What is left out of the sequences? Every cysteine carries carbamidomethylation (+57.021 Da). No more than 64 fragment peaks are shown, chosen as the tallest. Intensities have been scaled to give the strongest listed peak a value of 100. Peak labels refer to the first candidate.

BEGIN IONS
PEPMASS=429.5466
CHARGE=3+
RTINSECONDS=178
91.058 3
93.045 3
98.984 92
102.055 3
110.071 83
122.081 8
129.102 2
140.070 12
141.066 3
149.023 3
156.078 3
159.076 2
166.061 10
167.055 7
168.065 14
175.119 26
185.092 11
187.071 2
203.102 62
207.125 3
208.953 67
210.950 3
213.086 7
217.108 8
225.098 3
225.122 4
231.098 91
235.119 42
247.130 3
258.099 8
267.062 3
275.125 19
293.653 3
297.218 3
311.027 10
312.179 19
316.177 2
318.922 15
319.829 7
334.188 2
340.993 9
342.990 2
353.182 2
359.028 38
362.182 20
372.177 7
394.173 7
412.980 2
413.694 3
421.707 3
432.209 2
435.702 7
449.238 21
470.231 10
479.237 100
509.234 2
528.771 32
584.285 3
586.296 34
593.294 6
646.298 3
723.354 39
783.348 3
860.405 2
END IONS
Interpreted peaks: 175.119 y1 +R, 312.179 y2 +H, 449.238 y3 +H, 225.122 y3(2+), 586.296 y4 +H, 293.653 y4(2+), 723.354 y5 +H, 362.182 y5(2+), 479.237 y7(2+) +PH, 319.829 y7(3+), 528.771 y8(2+) +V, 593.294 y9(2+) +E, 231.098 b2 +TE, 432.209 y3-NH3, 584.285 y9-H2O(2+), 213.086 b2-H2O, 203.102 a2, 207.125 internal-PH-CO, 235.119 internal-PH, 247.130 internal-HH-CO, 275.125 internal-HH, 334.188 internal-VPH, 372.177 internal-PHH, 509.234 internal-PHHH, 646.298 internal-PHHHH, 102.055 E immonium, 110.071 H immonium
Sequence: TEVPHHHHHR, 99%
PTMs: none; Chemical formula: C55H79N23O14; Mass error: +0.2 ppm; Share of listed intensity explained: 63%; Bond coverage: 8 of 9; Protein's organism: Homo sapiens; Measured neutral mass: 1285.618 Da; Residues the ladder does not order: P4-H5

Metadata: The sample was sourced from Homo sapiens. Proteins were subjected to digestion with trypsin. Fragmentation method: HCD.